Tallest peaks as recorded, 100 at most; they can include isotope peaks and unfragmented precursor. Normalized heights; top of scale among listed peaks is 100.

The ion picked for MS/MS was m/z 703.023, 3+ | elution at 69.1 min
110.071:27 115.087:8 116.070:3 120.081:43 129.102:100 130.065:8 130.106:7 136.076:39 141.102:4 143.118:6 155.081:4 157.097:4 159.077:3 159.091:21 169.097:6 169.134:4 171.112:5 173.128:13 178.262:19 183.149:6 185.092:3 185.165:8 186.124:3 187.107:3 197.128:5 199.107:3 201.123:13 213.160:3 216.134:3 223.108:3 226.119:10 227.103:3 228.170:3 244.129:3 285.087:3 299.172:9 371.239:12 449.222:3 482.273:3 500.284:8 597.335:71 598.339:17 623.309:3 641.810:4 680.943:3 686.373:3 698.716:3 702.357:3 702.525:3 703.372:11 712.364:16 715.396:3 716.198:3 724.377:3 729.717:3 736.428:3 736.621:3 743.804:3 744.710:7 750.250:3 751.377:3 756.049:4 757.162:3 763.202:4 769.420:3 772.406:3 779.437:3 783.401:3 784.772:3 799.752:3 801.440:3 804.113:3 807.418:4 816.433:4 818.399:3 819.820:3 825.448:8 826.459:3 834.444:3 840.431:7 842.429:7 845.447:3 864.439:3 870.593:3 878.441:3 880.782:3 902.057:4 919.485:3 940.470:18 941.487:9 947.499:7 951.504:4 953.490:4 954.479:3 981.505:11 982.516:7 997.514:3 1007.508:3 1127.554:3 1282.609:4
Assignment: VKDKFSEFWDLDPEVRP
Posterior probability: 99%
Close rivals: none found
Intensity explained: 34%; Organism: Homo sapiens; Order not fixed by the main ion series: V1-K2, D3-E7, V15-R16
Assigned peaks:
* 116.070 = y1+
* 371.239 = y3+
* 186.124 = y3++
* 500.284 = y4+
* 597.335 = y5+
* 299.172 = y5++
* 712.364 = y6+
* 825.448 = y7+
* 940.470 = y8+
* 228.170 = b2+
* 834.444 = b7+
* 981.505 = b8+
* 1282.609 = b10+
* 641.810 = b10++
* 482.273 = y4-H2O+
* 816.433 = b7-H2O+
* 120.081 = imm. F
* 159.091 = imm. W
* 598.339 = y5+ isotope
* 982.516 = b8+ isotope

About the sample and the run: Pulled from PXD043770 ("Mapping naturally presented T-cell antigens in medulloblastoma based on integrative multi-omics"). Sample species: Homo sapiens. Immunopeptidomics atlas of medulloblastoma: HLA class I and class II peptides were immunoprecipitated from tumors of patients and sequenced by LC-MS/MS to find tumor-associated antigens, compared against a benign immunopeptidome database and integrated with transcriptomic and epigenetic data. Each tumor gives HLA class I and, for some, class II eluates, often with repeated injections. Sample conditions: material: brain tumor tissue; clinical group: medulloblastoma; extract: HLA class II immunoprecipitation (Tü39 and L243). Undigested sample; no protease applied. MS/MS on Orbitrap Fusion Lumos, fragmentation by HCD.